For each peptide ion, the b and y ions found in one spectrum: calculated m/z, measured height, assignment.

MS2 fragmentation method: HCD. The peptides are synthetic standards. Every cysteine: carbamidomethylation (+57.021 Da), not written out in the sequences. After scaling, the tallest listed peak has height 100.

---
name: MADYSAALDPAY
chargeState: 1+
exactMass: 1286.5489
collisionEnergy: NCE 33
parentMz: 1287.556
masses: [182.081,203.085,253.118,318.112,350.171,465.198,481.175,568.207,639.244,710.281]
heights: [5.5,24.6,15.2,100.0,81.3,18.7,14.9,21.5,30.9,24.7]
annotation: ["y(1)","b(2)","y(2)","b(3)","y(3)","y(4)","b(4)","b(5)","b(6)","b(7)"]

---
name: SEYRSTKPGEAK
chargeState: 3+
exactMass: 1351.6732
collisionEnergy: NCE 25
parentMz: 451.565
masses: [147.113,217.082,218.150,251.137,268.627,312.143,315.184,347.193,380.145,404.214,426.714,475.241,487.275,501.267,503.751,536.246,568.273,568.807,603.791,623.278,629.362,633.328,724.326,817.441,852.421]
heights: [10.9,30.8,45.9,58.5,0.6,0.5,2.6,0.9,0.9,8.4,12.0,5.0,3.2,100.0,0.5,4.5,48.5,58.8,15.7,3.6,3.6,11.1,33.4,0.7,28.1]
annotation: ["y(1)","b(2)","y(2)","y(5)^2+","b(4)^2+","b(5)^2+","y(6)^2+","y(3)","b(3)","y(4)","b(7)^2+","b(8)^2+","y(9)^2+","y(5)","b(9)^2+","b(4)","b(10)^2+","y(10)^2+","b(11)^2+","b(5)","y(6)","y(11)^2+","b(6)","y(8)","b(7)"]

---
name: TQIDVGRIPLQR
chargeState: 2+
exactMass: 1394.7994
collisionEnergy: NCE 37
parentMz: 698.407
masses: [175.119,230.114,303.178,343.198,385.711,391.753,416.262,420.264,442.253,458.225,469.798,513.314,527.312,557.293,583.854,626.398,647.883,770.416,782.500,839.521,883.500,938.589,1053.616,1093.636,1166.700,1221.695]
heights: [44.2,59.4,3.9,4.8,1.3,1.0,0.9,7.1,1.1,6.9,100.0,31.6,5.2,3.0,5.0,14.1,3.4,12.0,3.4,2.6,5.7,2.3,1.4,5.3,1.2,10.8]
annotation: ["y(1)","b(2)","y(2)","b(3)","b(7)^2+","y(6)^2+","y(3)","y(7)^2+","b(8)^2+","b(4)","y(8)^2+","y(4)","y(9)^2+","b(5)","y(10)^2+","y(5)","y(11)^2+","b(7)","y(6)","y(7)","b(8)","y(8)","y(9)","b(10)","y(10)","b(11)"]

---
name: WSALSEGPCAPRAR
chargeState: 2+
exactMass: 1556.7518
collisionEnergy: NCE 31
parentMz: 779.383
masses: [175.119,246.156,274.119,345.156,442.730,499.310,507.251,550.767,607.309,642.828,686.344,827.430,884.452,1013.495,1100.527,1284.648,1312.610,1383.647]
heights: [70.2,15.8,20.7,21.0,100.0,16.0,7.6,9.1,13.1,32.4,18.9,15.7,35.1,18.1,24.0,11.0,8.8,19.2]
annotation: ["y(1)","y(2)","b(2)","b(3)","y(8)^2+","y(4)","y(9)^2+","y(10)^2+","y(11)^2+","y(12)^2+","y(13)^2+","y(7)","y(8)","y(9)","y(10)","y(12)","b(12)","b(13)"]

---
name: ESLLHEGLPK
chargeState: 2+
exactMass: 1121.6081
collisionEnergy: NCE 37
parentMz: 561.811
masses: [147.113,217.082,244.166,272.160,330.166,340.690,357.250,383.690,397.232,414.271,443.250,453.774,497.290,543.314,580.309,680.373,709.352,766.373,793.457,879.457,906.541,976.510,993.573]
heights: [20.0,19.2,100.0,0.6,10.4,23.7,2.9,0.1,11.5,14.8,1.1,4.3,6.1,18.3,7.5,31.0,4.6,12.7,12.7,7.7,3.1,0.4,1.4]
annotation: ["y(1)","b(2)","y(2)","y(5)^2+","b(3)","y(6)^2+","y(3)","b(7)^2+","y(7)^2+","y(4)","b(4)","y(8)^2+","y(9)^2+","y(5)","b(5)","y(6)","b(6)","b(7)","y(7)","b(8)","y(8)","b(9)","y(9)"]

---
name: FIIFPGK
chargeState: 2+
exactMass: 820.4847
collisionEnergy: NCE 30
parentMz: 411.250
masses: [147.113,204.134,261.160,301.187,374.244,448.255,561.340,674.424]
heights: [6.6,7.1,14.3,100.0,1.0,19.0,18.3,4.4]
annotation: ["y(1)","y(2)","b(2)","y(3)","b(3)","y(4)","y(5)","y(6)"]

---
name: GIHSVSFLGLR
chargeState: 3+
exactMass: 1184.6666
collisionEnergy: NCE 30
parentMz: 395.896
masses: [171.113,175.119,229.658,288.203,308.172,345.224,364.690,395.204,458.309,494.272,581.304,605.377,728.373]
heights: [4.6,17.2,5.5,6.2,6.5,100.0,3.0,11.9,41.7,5.9,12.6,7.5,10.7]
annotation: ["b(2)","y(1)","y(4)^2+","y(2)","b(3)","y(3)","b(7)^2+","b(4)","y(4)","b(5)","b(6)","y(5)","b(7)"]

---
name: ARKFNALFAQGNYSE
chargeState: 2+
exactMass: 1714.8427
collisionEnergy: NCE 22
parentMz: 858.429
masses: [148.060,228.146,235.092,356.240,398.156,503.309,512.199,569.220,574.322,602.833,617.352,659.854,688.389,697.279,741.386,768.316,784.902,801.473,915.384,948.541,1019.578,1028.468,1099.505,1147.637,1204.659,1318.702]
heights: [3.1,3.6,10.8,3.0,11.2,4.4,4.5,13.8,5.9,3.9,6.2,41.6,9.3,19.4,100.0,28.9,78.1,35.9,18.5,38.5,25.2,4.3,2.1,28.3,6.3,7.7]
annotation: ["y(1)","b(2)","y(2)","b(3)","y(3)","b(4)","y(4)","y(5)","b(10)^2+","b(11)^2+","b(5)","b(12)^2+","b(6)","y(6)","b(13)^2+","y(7)","b(14)^2+","b(7)","y(8)","b(8)","b(9)","y(9)","y(10)","b(10)","b(11)","b(12)"]

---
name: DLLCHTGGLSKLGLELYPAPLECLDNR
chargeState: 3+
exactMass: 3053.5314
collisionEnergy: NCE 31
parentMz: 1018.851
masses: [175.119,229.118,289.162,342.202,404.189,502.233,508.745,544.264,592.790,648.342,674.322,676.853,677.304,733.395,740.340,797.361,797.917,806.346,854.459,919.430,935.990,936.980,967.467,984.517,1016.483,1054.499,1087.520,1158.107,1182.594,1184.573,1208.631,1277.160,1295.678,1347.636,1460.720,1589.763,1702.847,1707.910,1759.868,1870.973]
heights: [1.0,10.0,14.8,3.6,1.0,0.8,15.8,1.2,7.2,2.2,4.6,4.1,6.5,2.2,6.6,3.0,6.9,5.1,7.1,3.4,4.5,0.7,13.3,0.9,28.4,7.5,9.0,0.9,3.4,100.0,0.9,2.5,1.0,18.3,7.2,3.9,0.8,2.0,2.6,2.0]
annotation: ["y(1)","b(2)","y(2)","b(3)","y(3)","b(4)","y(8)^2+","y(9)^2+","y(10)^2+","b(12)^2+","y(11)^2+","b(13)^2+","y(5)","b(14)^2+","b(6)","b(7)","b(15)^2+","y(6)","b(16)^2+","y(7)","b(17)^2+","y(16)^2+","b(9)","b(18)^2+","y(8)","b(10)","y(9)","y(21)^2+","b(11)","y(10)","y(22)^2+","y(23)^2+","b(12)","y(11)","y(12)","y(13)","y(14)","b(16)","y(15)","b(17)"]

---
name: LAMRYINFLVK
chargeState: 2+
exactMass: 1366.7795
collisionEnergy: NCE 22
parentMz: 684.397
masses: [147.113,246.181,359.265,472.270,505.268,506.334,561.810,611.344,635.333,748.417,862.460,1009.529,1122.613,1221.681]
heights: [99.6,60.6,15.5,8.5,69.7,8.7,57.7,32.1,8.6,7.5,12.4,46.2,86.4,100.0]
annotation: ["y(1)","y(2)","y(3)","b(4)","b(8)^2+","y(4)","b(9)^2+","b(10)^2+","b(5)","b(6)","b(7)","b(8)","b(9)","b(10)"]

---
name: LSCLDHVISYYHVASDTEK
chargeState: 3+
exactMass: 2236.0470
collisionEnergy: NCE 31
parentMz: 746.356
masses: [147.113,201.123,276.155,361.154,377.203,443.717,492.230,525.249,579.262,589.265,606.780,650.296,650.299,706.838,726.324,744.851,749.368,756.372,794.385,824.902,825.392,829.903,882.415,886.427,930.933,938.476,938.957,981.457,1018.973,1025.508,1045.978,1049.490,1062.489,1188.572,1299.585,1351.635,1412.669]
heights: [43.6,30.9,6.6,18.4,39.3,52.4,3.8,10.4,21.2,10.3,7.4,100.0,100.0,21.0,17.7,40.9,82.9,9.7,24.3,21.5,48.3,7.5,31.0,37.2,24.3,18.7,16.1,9.1,27.1,10.0,11.0,12.5,22.1,8.5,17.0,34.1,13.8]
annotation: ["y(1)","b(2)","y(2)","b(3)","y(3)","y(8)^2+","y(4)","y(9)^2+","y(5)","b(5)","y(10)^2+","y(11)^2+","y(6)","y(12)^2+","b(6)","b(12)^2+","y(7)","y(13)^2+","b(13)^2+","y(14)^2+","b(7)","b(14)^2+","y(15)^2+","y(8)","b(16)^2+","b(8)","y(16)^2+","b(17)^2+","y(17)^2+","b(9)","b(18)^2+","y(9)","y(18)^2+","b(10)","y(11)","b(11)","y(12)"]

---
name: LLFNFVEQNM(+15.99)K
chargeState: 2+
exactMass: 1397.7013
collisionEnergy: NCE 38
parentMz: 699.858
masses: [147.113,227.175,294.148,374.244,408.191,488.287,536.250,635.355,643.316,665.292,764.361,911.429,1025.472,1172.541]
heights: [8.9,100.0,26.4,8.2,38.9,4.2,20.7,3.6,0.5,47.4,31.8,16.9,10.2,5.6]
annotation: ["y(1)","b(2)","y(2)","b(3)","y(3)","b(4)","y(4)","b(5)","y(10)^2+","y(5)","y(6)","y(7)","y(8)","y(9)"]